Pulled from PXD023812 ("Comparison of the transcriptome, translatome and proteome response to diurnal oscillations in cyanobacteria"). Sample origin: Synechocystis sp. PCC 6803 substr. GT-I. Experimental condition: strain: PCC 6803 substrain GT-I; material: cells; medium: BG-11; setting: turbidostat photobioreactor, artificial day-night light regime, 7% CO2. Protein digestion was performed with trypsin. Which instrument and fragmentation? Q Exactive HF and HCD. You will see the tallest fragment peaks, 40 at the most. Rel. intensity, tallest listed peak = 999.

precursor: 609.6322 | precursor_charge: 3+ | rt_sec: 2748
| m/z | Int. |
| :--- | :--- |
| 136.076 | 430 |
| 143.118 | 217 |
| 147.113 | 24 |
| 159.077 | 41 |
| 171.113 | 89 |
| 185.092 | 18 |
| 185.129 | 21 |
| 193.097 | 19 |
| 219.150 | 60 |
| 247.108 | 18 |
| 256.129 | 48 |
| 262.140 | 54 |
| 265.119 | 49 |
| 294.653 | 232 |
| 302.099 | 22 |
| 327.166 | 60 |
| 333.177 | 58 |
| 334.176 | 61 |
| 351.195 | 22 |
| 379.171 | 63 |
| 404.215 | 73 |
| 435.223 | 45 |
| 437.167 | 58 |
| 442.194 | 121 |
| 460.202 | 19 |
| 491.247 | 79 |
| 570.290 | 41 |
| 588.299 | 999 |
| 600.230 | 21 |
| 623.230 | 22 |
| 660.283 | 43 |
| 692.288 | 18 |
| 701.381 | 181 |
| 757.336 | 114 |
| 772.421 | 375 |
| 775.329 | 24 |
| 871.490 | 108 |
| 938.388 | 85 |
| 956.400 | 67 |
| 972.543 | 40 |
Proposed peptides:
#1 GLYTGYDN[Deamidated]AVALPSAADK: 0.90
Mods: deamidation on N8
Calculated mass: 1825.8734 Da
Error: +0.7 ppm
Backbone bonds with an ion: 12 of 17
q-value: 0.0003
Source protein: Photosystem II extrinsic protein O (psbO, P10549)
Location: 192-209
Species: Synechocystis sp.
Precursor neutral mass: 1825.875 Da
Residues the ladder does not order: G1-L2, G5-A9
Ion assignments: 147.11 y1 +K | 262.14 y2 +D | 333.18 y3 +A | 404.22 y4 +A | 491.25 y5 +S | 588.30 y6 +P | 294.65 y6²⁺ | 701.38 y7 +L | 351.20 y7²⁺ | 772.42 y8 +A | 871.49 y9 +V | 171.11 b2 +GL | 334.18 b3 +Y | 435.22 b4 +T | 956.40 b9 | 570.29 y6-H2O | 938.39 b9-H2O | 143.12 a2 | 159.08 int TG | 185.09 int PS | 185.13 int AL | 247.11 int YT-H2O | 256.13 int PSA | 265.12 int YT | 302.10 int DN[Deamidated]A | 327.17 int PSAA | 437.17 int TGYD | 442.19 int PSAAD | 136.08 immonium Y